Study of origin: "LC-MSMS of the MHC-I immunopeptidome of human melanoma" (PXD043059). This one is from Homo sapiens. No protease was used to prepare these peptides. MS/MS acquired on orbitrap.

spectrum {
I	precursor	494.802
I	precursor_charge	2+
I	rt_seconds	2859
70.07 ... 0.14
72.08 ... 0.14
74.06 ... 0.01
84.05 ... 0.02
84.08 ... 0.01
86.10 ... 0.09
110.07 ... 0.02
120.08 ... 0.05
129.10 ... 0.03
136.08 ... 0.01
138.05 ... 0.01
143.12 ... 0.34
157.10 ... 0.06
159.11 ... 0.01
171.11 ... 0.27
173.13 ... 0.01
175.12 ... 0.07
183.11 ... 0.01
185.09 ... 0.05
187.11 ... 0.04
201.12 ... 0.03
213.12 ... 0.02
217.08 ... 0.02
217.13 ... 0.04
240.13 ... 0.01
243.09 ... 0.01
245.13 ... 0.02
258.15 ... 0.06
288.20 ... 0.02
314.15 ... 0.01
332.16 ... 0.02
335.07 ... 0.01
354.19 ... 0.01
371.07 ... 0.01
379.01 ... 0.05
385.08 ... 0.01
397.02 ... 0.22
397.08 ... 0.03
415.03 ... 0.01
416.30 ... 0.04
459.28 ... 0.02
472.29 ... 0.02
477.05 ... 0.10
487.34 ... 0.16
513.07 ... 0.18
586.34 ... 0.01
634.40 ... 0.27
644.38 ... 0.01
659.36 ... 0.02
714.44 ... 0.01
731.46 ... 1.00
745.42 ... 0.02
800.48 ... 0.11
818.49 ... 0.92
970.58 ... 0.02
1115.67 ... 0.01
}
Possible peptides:
1. AVSPFAKIR	99%
Formula: C46H77N13O11 | Theoretical neutral mass: 987.5866 Da | Share of listed intensity explained: 81% | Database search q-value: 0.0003 | Species: Homo sapiens | Neutral mass: 987.589 Da | Order not shown by the fragments: none
Annotated peaks:
70.07	Imm-P
72.08	Imm-V
84.08	Imm-K-NH3
86.10	Imm-L/I
120.08	Imm-F
143.12	a2
157.10	int. SP-CO
159.11	int. VS-CO
171.11	b2
175.12	y1
185.09	int. SP
187.11	int. VS
217.13	int. PF-CO
240.13	b3-H2O
245.13	int. PF
258.15	b3
288.20	y2
314.15	int. SPF-H2O
332.16	int. SPF
416.30	y3
459.28	y8++
487.34	y4
634.40	y5
714.44	y6-NH3
731.46	y6
800.48	y7-H2O
818.49	y7